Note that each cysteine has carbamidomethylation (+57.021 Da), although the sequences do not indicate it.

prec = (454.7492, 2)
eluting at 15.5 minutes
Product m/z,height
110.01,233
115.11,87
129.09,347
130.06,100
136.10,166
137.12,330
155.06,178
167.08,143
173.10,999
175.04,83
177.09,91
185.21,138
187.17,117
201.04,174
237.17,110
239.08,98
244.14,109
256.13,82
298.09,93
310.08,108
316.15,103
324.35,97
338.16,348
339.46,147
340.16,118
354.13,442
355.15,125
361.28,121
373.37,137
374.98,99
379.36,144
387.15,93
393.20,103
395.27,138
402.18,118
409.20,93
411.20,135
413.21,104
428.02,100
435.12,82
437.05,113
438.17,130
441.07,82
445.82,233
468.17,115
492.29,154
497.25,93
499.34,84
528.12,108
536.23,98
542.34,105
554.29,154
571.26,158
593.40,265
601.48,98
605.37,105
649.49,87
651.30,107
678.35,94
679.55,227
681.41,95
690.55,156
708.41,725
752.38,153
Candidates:
  SLDTHVTK[+8.0142] | confident
Formula: C32[13C]6H65N9[15N]2O14
Precursor error: -1.8 ppm
Share of listed intensity explained: 37%
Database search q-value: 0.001
Protein match: Tubulin--tyrosine ligase-like protein 12 (TTLL12, Q14166)
Location: 426-433
Protein's organism: Homo sapiens
Fragment assignments: {"173.10": "a2", "708.41": "y6", "137.12": "y1-H2O", "593.40": "y5", "110.01": "immonium H", "445.82": "parent-H2O++", "155.06": "y1", "201.04": "b2", "492.29": "y4", "554.29": "b5", "316.15": "b3", "536.23": "b5-H2O", "298.09": "b3-H2O", "256.13": "y2"}

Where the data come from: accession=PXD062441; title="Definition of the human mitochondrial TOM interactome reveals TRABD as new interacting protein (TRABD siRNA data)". The sample material stems from Homo sapiens. Conditions of this sample: strain: HEK293 Flp-In T-REx; material: whole cell lysate; medium: SILAC DMEM high glucose with 10% dialyzed FBS; time: 72 h after siRNA transfection; silac mix: TRABD siRNA versus non-targeting siRNA. Protein digestion was performed with trypsin. Instrument used: Orbitrap Ascend. Fragmentation used: HCD. Fragment m/z values are accurate only to about 0.5.